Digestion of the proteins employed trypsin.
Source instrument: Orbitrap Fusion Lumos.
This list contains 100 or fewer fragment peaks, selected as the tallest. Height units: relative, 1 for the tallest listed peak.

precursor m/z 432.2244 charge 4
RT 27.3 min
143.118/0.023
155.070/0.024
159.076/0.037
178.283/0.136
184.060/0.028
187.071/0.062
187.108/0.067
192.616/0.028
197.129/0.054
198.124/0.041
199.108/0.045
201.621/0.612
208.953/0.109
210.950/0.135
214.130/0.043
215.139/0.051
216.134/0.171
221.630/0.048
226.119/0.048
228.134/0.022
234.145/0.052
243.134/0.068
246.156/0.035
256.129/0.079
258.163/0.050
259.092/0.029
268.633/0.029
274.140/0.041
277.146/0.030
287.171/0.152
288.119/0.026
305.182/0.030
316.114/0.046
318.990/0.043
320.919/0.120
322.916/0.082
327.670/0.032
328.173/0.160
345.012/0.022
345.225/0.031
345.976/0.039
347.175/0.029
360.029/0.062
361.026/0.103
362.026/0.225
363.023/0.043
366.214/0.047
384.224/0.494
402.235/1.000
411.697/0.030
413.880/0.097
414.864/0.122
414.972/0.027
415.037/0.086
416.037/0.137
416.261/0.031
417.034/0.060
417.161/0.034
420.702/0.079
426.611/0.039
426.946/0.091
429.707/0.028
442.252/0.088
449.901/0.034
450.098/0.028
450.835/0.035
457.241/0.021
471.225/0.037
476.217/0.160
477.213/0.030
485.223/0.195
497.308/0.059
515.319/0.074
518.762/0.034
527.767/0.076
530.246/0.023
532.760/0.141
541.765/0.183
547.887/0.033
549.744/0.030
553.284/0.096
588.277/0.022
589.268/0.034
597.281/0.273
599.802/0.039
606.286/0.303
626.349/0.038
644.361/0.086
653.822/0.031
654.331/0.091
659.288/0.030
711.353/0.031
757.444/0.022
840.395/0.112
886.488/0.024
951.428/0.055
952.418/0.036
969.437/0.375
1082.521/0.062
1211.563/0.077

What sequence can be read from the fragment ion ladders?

From precursor m/z 432.2244 and charge 4+, the neutral mass comes to 1724.868 Da.

y series, reading in from the C-terminus, initial value water plus a proton (19.018):
y2 234.145: +215.127 = a mass that would fit K + S
y3 305.182: +71.037 = A
y4 402.235: +97.053 = P
y5 515.319: +113.084 = L/I
y6 644.361: +129.042 = E
y7 757.444: +113.083 = L/I
y8 886.488: +129.044 = E
Subtracting the last y ion from MH+: 839.39 = unidentified residues

From the N-terminus, the b series, with one proton (1.007) as its origin:
b2 214.130: +213.123 = a mass that would fit G + R, or N + V
b3 328.173: +114.043 = N
b5 553.284: +225.111 = a mass that would fit P + Q
b6 654.331: +101.047 = T
b7 711.353: +57.022 = G
b8 840.395: +129.042 = E
b9 969.437: +129.042 = E
b10 1082.521: +113.084 = L/I
b11 1211.563: +129.042 = E

Result: {213.123}N{225.111}TGEELELPA{215.127}, incomplete where a mass is shown. Any L could be I.

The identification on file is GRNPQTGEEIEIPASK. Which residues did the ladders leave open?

- GR: calculated 213.123, observed 213.123
- PQ: calculated 225.111, observed 225.111
- SK: calculated 215.127, observed 215.127
Peptide mass: 1724.869 Da (calculated).

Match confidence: 99%
Ion assignments:
mz,ion
402.235,y4+
201.621,y4++
384.224,y4-H2O+
969.437,b9+
606.286,b11++
597.281,b11-H2O++
485.223,b9++
541.765,b10++
216.134,y2-H2O+
476.217,b9-H2O++
328.173,b3+
287.171,y3-H2O+
532.760,b10-H2O++
840.395,b8+
553.284,b5+
654.331,b6+
644.361,y6+
256.129,internal PAS
420.702,b8++
1211.563,b11+
515.319,y5+
243.134,internal EI
1082.521,b10+
187.071,internal GE
497.308,y5-H2O+
951.428,b9-H2O+
234.145,y2+
215.139,internal EI-CO
258.163,y5++
226.119,internal PQ
316.114,internal GEE
214.130,b2+
198.124,internal PQ-CO
626.349,y6-H2O+
159.076,internal TG
952.418,b9-NH3+
417.161,internal TGEE
327.670,b6++
653.822,b12-H2O++
711.353,b7+
277.146,b5++
305.182,y3+
411.697,b8-H2O++
268.633,b5-NH3++
347.175,b7-H2O++
259.092,internal EE
192.616,y4-H2O++
288.119,internal TGE
886.488,y8+
757.444,y7+